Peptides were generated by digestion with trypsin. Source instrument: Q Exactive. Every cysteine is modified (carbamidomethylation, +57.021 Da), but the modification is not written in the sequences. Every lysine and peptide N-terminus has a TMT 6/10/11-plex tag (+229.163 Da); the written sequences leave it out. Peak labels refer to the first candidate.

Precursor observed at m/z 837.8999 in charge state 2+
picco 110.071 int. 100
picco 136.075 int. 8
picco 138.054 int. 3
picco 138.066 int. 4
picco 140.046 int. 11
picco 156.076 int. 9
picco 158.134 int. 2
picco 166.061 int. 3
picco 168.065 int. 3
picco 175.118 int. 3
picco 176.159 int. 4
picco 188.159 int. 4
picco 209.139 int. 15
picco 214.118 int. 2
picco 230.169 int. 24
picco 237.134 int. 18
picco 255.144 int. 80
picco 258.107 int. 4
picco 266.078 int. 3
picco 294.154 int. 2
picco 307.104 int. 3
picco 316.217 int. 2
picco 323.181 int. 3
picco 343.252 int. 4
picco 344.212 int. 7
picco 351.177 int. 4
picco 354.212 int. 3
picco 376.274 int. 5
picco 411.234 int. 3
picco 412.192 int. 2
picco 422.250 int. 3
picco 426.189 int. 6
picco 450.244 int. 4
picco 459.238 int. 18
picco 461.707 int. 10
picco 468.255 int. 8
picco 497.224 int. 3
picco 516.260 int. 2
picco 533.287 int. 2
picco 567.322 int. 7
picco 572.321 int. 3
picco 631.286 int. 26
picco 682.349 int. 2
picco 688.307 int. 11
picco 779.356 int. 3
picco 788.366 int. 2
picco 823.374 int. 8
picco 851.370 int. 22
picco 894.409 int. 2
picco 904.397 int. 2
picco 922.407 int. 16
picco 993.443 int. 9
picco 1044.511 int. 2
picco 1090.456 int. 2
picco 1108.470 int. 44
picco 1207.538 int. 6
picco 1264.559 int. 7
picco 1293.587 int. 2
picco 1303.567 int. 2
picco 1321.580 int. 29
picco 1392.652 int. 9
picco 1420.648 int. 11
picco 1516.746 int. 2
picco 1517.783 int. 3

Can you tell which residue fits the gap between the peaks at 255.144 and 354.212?
A difference of 99.068 is observed; it matches valine (V), residue mass 99.068.

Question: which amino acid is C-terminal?
Valine, V.

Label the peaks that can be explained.
255.144 = y2 | 354.212 = y3 | 411.234 = y4 | 468.255 = y5 | 567.322 = y6 | 682.349 = y7 | 1044.511 = y11 | 344.212 = b1 | 459.238 = b2 | 516.260 = b3 | 631.286 = b4 | 688.307 = b5 | 851.370 = b6 | 922.407 = b7 | 993.443 = b8 | 1108.470 = b9 | 1207.538 = b10 | 1264.559 = b11 | 1321.580 = b12 | 1420.648 = b13 | 779.356 = b14++ | 237.134 = y2-H2O | 904.397 = b7-H2O | 1090.456 = b9-H2O | 1303.567 = b12-H2O | 316.217 = a1 | 823.374 = a6 | 894.409 = a7 | 1293.587 = a12 | 1392.652 = a13 | 214.118 = internal VGG | 258.107 = internal AAD | 294.154 = internal GVH | 351.177 = internal GGVH | 110.071 = Imm-H | 136.075 = Imm-Y | 230.169 = tag ion

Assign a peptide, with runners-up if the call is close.
1. NDGDGYAADVGGVHV, high, 99%

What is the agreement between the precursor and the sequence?
Taking 837.8997 as the calculated m/z, the error equals +0.3 ppm.

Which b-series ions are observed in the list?
b1, b2, b3, b4, b5, b6, b7, b8, b9, b10, b11, b12, b13 and b14.

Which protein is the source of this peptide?
Cadherin 1 (A0A4Y6A8A5), residues 4028 to 4042 (other genes whose proteins hold it: 1).

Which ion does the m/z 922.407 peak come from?
The annotation at m/z 922.407 is b7, which stands for the first 7 residues (NDGDGYA), charge 1+.